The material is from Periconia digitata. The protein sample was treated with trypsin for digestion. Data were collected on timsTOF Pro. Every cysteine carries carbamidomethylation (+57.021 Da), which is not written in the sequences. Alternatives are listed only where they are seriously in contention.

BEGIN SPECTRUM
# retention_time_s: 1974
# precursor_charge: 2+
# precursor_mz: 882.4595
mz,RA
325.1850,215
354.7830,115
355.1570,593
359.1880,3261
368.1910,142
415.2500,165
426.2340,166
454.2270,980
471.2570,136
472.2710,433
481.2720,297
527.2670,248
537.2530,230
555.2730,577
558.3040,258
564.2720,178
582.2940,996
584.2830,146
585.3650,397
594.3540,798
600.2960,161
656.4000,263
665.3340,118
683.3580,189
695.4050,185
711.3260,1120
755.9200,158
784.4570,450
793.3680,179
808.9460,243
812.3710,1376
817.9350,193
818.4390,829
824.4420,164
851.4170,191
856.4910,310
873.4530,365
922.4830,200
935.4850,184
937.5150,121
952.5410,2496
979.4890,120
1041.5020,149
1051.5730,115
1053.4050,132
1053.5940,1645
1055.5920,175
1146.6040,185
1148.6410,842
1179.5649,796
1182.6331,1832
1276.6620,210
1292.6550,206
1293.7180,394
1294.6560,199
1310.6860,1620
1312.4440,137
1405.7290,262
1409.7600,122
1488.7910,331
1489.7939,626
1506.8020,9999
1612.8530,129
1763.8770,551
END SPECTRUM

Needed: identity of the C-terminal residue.
K, that is, lysine.

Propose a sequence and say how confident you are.
[+42.0106]-SQPVQETPAQALIPDK
Confidence: 99%

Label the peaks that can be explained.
{"325.1850": "int. QPV", "355.1570": "b(3)", "359.1880": "y(3)", "368.1910": "int. PAQA", "426.2340": "a(4)", "454.2270": "b(4)", "472.2710": "y(4)", "481.2720": "int. PAQAL", "555.2730": "int. PVQET", "564.2720": "b(5)-H2O", "582.2940": "b(5)", "585.3650": "y(5)", "594.3540": "int. PAQALI", "656.4000": "y(6)", "711.3260": "b(6)", "784.4570": "y(7)", "808.9460": "y(15)-H2O++", "812.3710": "b(7)", "817.9350": "y(15)++", "873.4530": "parent-H2O++", "952.5410": "y(9)", "1053.5940": "y(10)", "1179.5649": "b(11)", "1182.6331": "y(11)", "1292.6550": "b(12)", "1310.6860": "y(12)", "1405.7290": "b(13)", "1409.7600": "y(13)", "1488.7910": "y(14)-H2O", "1489.7939": "y(14)-NH3", "1506.8020": "y(14)"}

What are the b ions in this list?
b3, b4, b5, b6, b7, b11, b12 and b13.

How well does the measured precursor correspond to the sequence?
Theory gives m/z 882.4623; the error is then -3.2 ppm.

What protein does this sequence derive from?
Uncharacterized protein (PDIGIT_LOCUS13485, A0A9W4XQA0), residues 2 to 17.

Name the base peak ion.
m/z 1506.8020 is assigned as y(14), that is, the last 14 residues (PVQETPAQALIPDK), charge 1+.